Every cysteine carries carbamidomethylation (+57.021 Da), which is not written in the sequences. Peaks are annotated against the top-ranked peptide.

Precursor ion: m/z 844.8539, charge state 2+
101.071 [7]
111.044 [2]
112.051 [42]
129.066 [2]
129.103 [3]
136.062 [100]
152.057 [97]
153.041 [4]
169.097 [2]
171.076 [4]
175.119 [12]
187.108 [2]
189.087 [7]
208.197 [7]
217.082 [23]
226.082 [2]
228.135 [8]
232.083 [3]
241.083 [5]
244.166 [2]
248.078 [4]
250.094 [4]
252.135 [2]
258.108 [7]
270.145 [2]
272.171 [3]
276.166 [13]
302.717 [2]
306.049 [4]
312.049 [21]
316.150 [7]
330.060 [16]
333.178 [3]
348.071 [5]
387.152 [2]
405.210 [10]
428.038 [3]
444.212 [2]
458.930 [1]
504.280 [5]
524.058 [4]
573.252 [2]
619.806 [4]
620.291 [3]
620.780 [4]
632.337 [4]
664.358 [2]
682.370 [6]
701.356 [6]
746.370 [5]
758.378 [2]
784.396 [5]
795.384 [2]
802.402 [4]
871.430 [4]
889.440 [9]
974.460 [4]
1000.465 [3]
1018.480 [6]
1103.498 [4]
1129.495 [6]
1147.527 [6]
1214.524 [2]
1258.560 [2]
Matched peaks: y1 +R = 175.119, y2 +T = 276.166, y3 +E = 405.210, y4 +V = 504.280, y5 +Q = 632.337, b2 +TD = 217.082, b3 +V = 316.150, b4 +Q = 444.212, b5 +E = 573.252, y6-98 = 701.356, y7-98 = 802.402, y8-98 = 889.440, y9-98 = 1018.480, y10-98 = 1147.527, a2 = 189.087, internal QEE = 387.152, Imm-Q = 101.071
Possible identities: {"TDVQEESTS(ph)QVETR": "strong, 85%", "TDVQEEST(ph)SQVETR": "very weak, 5%", "TDVQEES(ph)TSQVETR": "very weak, 5%"}
Too few site-determining ions to place the modification firmly.
Molecular formula: C63H106N19O33P
Cleavages seen: 9 of 13
Neutral mass: 1687.693 Da
Order taken from the database: T1-D2, E6-S9

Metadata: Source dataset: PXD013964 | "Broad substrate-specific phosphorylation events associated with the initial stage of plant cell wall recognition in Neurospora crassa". Sample organism: Neurospora crassa. Sample details: strain: FGSC 2489; genotype: wild type; medium: Vogel's salts, pre-grown on 2% sucrose; treatment: cellobiose; dose: 0.5%; time: 2 minute; extract: IMAC phosphopeptide enrichment. Mass spectrometer used: Q Exactive.